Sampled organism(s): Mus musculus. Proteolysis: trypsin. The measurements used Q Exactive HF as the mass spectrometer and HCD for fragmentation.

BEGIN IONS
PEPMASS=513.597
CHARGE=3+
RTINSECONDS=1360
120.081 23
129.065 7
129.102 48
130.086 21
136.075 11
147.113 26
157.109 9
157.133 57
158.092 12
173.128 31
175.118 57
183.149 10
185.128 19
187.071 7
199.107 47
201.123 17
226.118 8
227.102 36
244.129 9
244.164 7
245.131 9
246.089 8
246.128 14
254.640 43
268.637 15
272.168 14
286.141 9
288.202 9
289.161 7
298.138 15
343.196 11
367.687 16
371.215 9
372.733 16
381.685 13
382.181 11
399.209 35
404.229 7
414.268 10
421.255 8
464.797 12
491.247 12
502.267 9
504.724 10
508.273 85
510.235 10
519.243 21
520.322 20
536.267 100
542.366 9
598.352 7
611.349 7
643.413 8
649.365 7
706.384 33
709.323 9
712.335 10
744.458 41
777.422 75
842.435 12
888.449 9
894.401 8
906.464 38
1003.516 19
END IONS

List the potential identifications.
RQNHPEAGEVFVR
Probability: 99%
Competing matches: none close

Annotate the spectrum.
{"imm. F": 120.081, "AG internal": 129.065, "y1-18": 157.109, "y1-17": 158.092, "y1": 175.118, "GE internal": 187.071, "PE-28 internal": 199.107, "PE internal": 227.102, "b4^2+": 268.637, "GEV internal": 286.141, "PEA internal": 298.138, "a3": 371.215, "b6^2+": 381.685, "b3-17": 382.181, "b3": 399.209, "y3-17": 404.229, "y3": 421.255, "y9^2+": 502.267, "a4": 508.273, "b9^2+": 510.235, "b4-17": 519.243, "y4": 520.322, "b4": 536.267, "y5": 649.365, "y6": 706.384, "y7": 777.422, "y8-18": 888.449, "y8": 906.464, "y9": 1003.516}

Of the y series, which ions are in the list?
y1, y3, y4, y5, y6, y7, y8 and y9.